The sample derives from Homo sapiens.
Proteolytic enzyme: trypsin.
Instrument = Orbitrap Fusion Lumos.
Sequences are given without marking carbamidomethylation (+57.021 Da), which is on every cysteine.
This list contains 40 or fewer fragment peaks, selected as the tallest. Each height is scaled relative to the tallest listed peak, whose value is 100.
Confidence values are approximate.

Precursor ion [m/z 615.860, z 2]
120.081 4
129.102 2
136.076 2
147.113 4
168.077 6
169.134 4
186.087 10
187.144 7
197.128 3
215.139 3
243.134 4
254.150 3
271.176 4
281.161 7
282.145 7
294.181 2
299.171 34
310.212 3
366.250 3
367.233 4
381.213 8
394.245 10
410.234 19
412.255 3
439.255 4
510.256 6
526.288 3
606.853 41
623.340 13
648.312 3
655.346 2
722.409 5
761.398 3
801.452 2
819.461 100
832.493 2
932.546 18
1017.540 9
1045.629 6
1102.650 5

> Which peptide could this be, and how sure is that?
QGLLPVLESFK
Conf.: 0.99

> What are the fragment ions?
{"120.081": "imm. F", "129.102": "y1-H2O+", "147.113": "y1+", "168.077": "b2-H2O+", "169.134": "PV-CO internal", "186.087": "b2+", "197.128": "PV internal", "215.139": "LE-CO internal", "243.134": "LE internal", "271.176": "a3+", "281.161": "b3-H2O+", "282.145": "b3-NH3+", "294.181": "y2+", "299.171": "b3+", "310.212": "LPV internal", "381.213": "y3+", "394.245": "b4-H2O+", "410.234": "y7++", "412.255": "b4+", "439.255": "PVLE internal", "510.256": "y4+", "526.288": "PVLES internal", "606.853": "p-H2O++", "623.340": "y5+", "722.409": "y6+", "801.452": "y7-H2O+", "819.461": "y7+", "832.493": "b8-H2O+", "932.546": "y8+", "1045.629": "y9+", "1102.650": "y10+"}

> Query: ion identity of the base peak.
m/z 819.461 is labelled y7+, which refers to the last 7 residues (PVLESFK), charge 1+.

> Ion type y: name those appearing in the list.
y1, y2, y3, y4, y5, y6, y7, y8, y9 and y10.